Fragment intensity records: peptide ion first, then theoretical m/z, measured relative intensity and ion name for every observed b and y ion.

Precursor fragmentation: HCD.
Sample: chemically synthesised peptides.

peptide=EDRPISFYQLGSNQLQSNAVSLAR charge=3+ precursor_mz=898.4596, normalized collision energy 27
945.5112, 100 "y9"; 817.4526, 75 "y8"; 1058.5953, 56 "y10"; 446.2722, 52 "y4"; 1136.5371, 43 "b9"; 818.3917, 39 "b14^2+"; 1249.6212, 27 "b10"; 545.3406, 25 "y5"; 730.4206, 25 "y7"; 1008.4785, 25 "b8"
845.4152, 23 "b7"; 874.9338, 23 "b15^2+"; 246.1561, 19 "y2"; 611.3148, 18 "b5"; 1444.7502, 17 "y14"; 1186.6538, 15 "y11"; 616.3777, 13 "y6"; 175.1190, 12 "y1"; 568.7722, 12 "b9^2+"; 779.4208, 11 "y15^2+"
359.2401, 10 "y3"; 401.1779, 10 "b3"; 1300.6968, 10 "y12"; 1393.6747, 10 "b12"; 625.3142, 9 "b10^2+"; 653.8250, 9 "b11^2+"; 1306.6426, 9 "b11"; 698.3468, 8 "b6"; 504.7429, 7 "b8^2+"; 754.3624, 7 "b13^2+"
1507.7175, 7 "b13"; 1748.8602, 6 "b15"; 1387.7288, 5 "y13"; 924.9818, 4 "y17^2+"; 938.9630, 4 "b16^2+"; 982.4791, 4 "b17^2+"; 1075.0190, 4 "b19^2+"; 1557.8344, 4 "y15"; 1635.7761, 4 "b14"; 529.8013, 3 "y10^2+"
694.3680, 3 "y13^2+"; 843.4501, 3 "y16^2+"; 473.2592, 2 "y9^2+"; 1225.1510, 2 "y22^2+"

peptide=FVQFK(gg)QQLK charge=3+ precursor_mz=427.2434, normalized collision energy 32
147.1128, 100 "y1"; 516.3140, 58 "y4"; 247.1441, 52 "b2"; 260.1969, 48 "y2"; 905.5203, 42 "y6"; 375.2027, 41 "b3"; 758.4519, 31 "y5"; 388.2554, 29 "y3"; 379.7296, 11 "y5^2+"; 453.2638, 11 "y6^2+"

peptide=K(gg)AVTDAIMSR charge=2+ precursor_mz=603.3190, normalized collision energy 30
892.4557, 100 "y8"; 793.3873, 60 "y7"; 963.4928, 32 "y9"; 413.2507, 28 "b3"; 314.1823, 23 "b2"; 692.3396, 19 "y6"; 577.3126, 18 "y5"; 393.1915, 10 "y3"; 506.2755, 7 "y4"; 175.1190, 5 "y1"
262.1510, 5 "y2"; 514.2984, 4 "b4"; 700.3624, 3 "b6"; 813.4465, 3 "b7"; 944.4870, 2 "b8"

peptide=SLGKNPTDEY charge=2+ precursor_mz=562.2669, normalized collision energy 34
182.0812, 100 "y1"; 201.1234, 61 "b2"; 624.2512, 52 "y5"; 923.4105, 48 "y8"; 500.2827, 36 "b5"; 813.4101, 13 "b8"; 386.2398, 10 "b4"; 738.2941, 9 "y6"; 942.4527, 9 "b9"; 311.1237, 6 "y2"
698.3832, 5 "b7"; 258.1448, 4 "b3"; 426.1507, 4 "y3"; 866.3890, 3 "y7"; 407.2087, 2 "b8^2+"; 527.1984, 2 "y4"; 597.3355, 1 "b6"

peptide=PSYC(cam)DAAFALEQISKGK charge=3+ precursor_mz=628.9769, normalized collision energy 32
765.2872, 100 "b7"; 185.0921, 90 "b2"; 789.4465, 84 "y7"; 419.2613, 50 "y4"; 902.5306, 47 "y8"; 973.5677, 44 "y9"; 912.3557, 40 "b8"; 983.3928, 38 "b9"; 532.3453, 37 "y5"; 769.3876, 28 "y14^2+"
204.1343, 26 "y2"; 623.2130, 26 "b5"; 660.4039, 26 "y6"; 694.2501, 26 "b6"; 850.9193, 25 "y15^2+"; 1120.6361, 22 "y10"; 332.2292, 19 "y3"; 451.7689, 18 "y8^2+"; 147.1128, 15 "y1"; 1191.6732, 15 "y11"
487.2875, 12 "y9^2+"; 560.8217, 10 "y10^2+"; 508.1860, 9 "b4"; 1096.4768, 6 "b10"; 395.2269, 5 "y7^2+"; 689.3723, 5 "y13^2+"; 1262.7103, 5 "y12"

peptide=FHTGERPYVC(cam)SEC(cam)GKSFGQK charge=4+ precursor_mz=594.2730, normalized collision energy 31
697.3192, 100 "y18^3+"; 285.1346, 96 "b2"; 566.2933, 32 "y5"; 147.1128, 24 "y1"; 663.6366, 23 "y17^3+"; 456.2238, 17 "y8^2+"; 743.3264, 14 "b19^3+"; 732.3223, 13 "b12^2+"; 911.4404, 13 "y8"; 751.4097, 12 "y7"
386.1823, 9 "b3"; 700.6403, 9 "b18^3+"; 644.2764, 8 "y11^2+"; 1127.5150, 8 "y10"; 332.1928, 6 "y3"; 544.2696, 6 "b9^2+"; 624.2849, 6 "b10^2+"; 743.0055, 6 "y19^3+"; 240.1343, 5 "y4^2+"; 564.2611, 5 "y10^2+"
693.8107, 5 "y12^2+"; 1040.4829, 5 "y9"; 1050.4568, 5 "b18^2+"; 376.2085, 4 "y7^2+"; 479.2613, 4 "y4"; 840.8483, 4 "b14^2+"; 1087.5320, 4 "b9"; 364.6774, 3 "b6^2+"; 494.7354, 3 "b8^2+"; 667.8010, 3 "b11^2+"
812.3376, 3 "b13^2+"; 988.4636, 3 "b8"; 1045.4751, 3 "y18^2+"; 1287.5457, 3 "y11"

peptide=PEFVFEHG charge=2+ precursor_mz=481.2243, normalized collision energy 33
213.0982, 100 "y2"; 227.1026, 62 "b2"; 735.3461, 41 "y6"; 620.3079, 29 "b5"; 489.2092, 28 "y4"; 864.3887, 27 "y7"; 374.1711, 22 "b3"; 588.2776, 17 "y5"; 342.1408, 16 "y3"; 473.2395, 12 "b4"
443.7083, 6 "b7^2+"

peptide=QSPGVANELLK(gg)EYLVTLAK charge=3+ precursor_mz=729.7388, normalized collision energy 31
986.5593, 100 "y17^2+"; 936.5400, 57 "y8"; 807.4974, 42 "y7"; 216.0979, 39 "b2"; 589.8426, 35 "y9^2+"; 432.2816, 30 "y4"; 1178.6780, 29 "y9"; 644.4341, 25 "y6"; 531.3501, 24 "y5"; 859.9880, 23 "y14^2+"
646.3846, 21 "y10^2+"; 218.1499, 18 "y2"; 1291.7620, 15 "y10"; 147.1128, 11 "y1"; 331.2340, 11 "y3"; 938.0330, 10 "y16^2+"; 702.9267, 9 "y11^2+"; 824.4694, 7 "y13^2+"; 783.3632, 5 "b8"; 1009.5313, 5 "b10"
1030.0753, 5 "y18^2+"; 1404.8461, 5 "y11"; 909.5222, 4 "y15^2+"; 896.4472, 3 "b9"; 469.2405, 2 "b5"; 654.3206, 2 "b7"; 1647.9316, 2 "y13"; 313.1506, 1 "b3"; 540.2776, 1 "b6"